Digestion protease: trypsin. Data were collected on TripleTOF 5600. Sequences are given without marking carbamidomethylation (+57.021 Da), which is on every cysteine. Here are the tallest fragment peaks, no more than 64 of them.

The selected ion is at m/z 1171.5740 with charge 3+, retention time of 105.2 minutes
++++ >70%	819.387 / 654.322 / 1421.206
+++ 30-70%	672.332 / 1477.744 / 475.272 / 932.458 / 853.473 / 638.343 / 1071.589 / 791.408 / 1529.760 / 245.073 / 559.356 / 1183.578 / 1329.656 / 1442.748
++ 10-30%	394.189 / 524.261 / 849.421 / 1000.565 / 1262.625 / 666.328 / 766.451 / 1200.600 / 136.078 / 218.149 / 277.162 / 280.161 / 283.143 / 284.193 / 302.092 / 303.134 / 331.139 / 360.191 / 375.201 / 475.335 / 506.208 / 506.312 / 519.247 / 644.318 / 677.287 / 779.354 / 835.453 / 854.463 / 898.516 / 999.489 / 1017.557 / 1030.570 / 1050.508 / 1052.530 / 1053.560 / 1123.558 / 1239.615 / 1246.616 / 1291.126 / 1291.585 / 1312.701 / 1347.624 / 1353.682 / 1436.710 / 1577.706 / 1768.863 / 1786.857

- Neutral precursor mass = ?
  Neutral mass: 3511.700 Da; formula: (m/z − 1.00728) × 3.

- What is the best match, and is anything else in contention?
  (ac)-SDEGKLFIGGLSYDTTEQSLEEAFSKYGSIAK
Est. probability: 0.98
Next best: none found

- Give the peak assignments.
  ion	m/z
y2	218.149
y6	638.343
y7	766.451
y8	853.473
y9	1000.565
y10	1071.589
y12	1329.656
y13	1442.748
y14	1529.760
y16	1786.857
y23^2+	1262.625
y24^2+	1291.126
y26^2+	1421.206
y27^2+	1477.744
b2	245.073
b6	672.332
b7	819.387
b8	932.458
b12	1246.616
y8-H2O	835.453
y10-H2O	1053.560
y11-NH3	1183.578
y16-H2O	1768.863
b6-H2O	654.322
a6	644.318
int FIGG	375.201
Y immonium	136.078

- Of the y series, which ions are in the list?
  y2, y6, y7, y8, y9, y10, y12, y13, y14, y16, y23, y24, y26 and y27.

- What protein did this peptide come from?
  Cold inducible RNA binding protein b (LOC109067181, A0A8C1WDR4), residues 2 to 33; the same sequence is also encoded elsewhere (other genes: 1).

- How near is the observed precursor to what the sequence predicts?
  The error is +3.4 ppm, given a calculated m/z of 1171.5700.

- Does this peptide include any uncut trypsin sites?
  Yes, 2; the enzyme did not cut after K5 and K26.